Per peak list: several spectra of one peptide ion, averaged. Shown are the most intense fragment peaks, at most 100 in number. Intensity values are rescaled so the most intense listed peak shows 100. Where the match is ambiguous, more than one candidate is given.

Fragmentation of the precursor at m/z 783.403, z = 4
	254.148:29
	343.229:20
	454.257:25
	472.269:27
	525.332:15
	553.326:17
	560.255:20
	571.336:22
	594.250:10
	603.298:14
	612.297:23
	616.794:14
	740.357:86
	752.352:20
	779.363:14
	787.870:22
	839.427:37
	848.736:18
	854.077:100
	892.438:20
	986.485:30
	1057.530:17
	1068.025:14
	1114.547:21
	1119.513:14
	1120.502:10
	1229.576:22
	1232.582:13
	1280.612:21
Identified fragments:
612.297  y6
740.357  y8 +GA
839.427  y9 +V
986.485  y10 +F
1057.530  y11 +A
1114.547  y12 +G
1229.576  y13 +D
1068.025  y24^2
1280.612  y28^2
854.077  y28^3
472.269  b5
571.336  b6 +V
454.257  b5-H2O
553.326  b6-H2O
254.148  int. GVP
Sequences that fit: {"TVLTGVPDNVSAAHAAGAGLVDGAFVGAHAGEAK": "probable"}
Mods: none; Monoisotopic mass: 3129.5843 Da; Share of listed intensity explained: 69%; Bond coverage: 10 of 33

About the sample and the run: The analysed material came from Zea mays. Fragmentation | CID.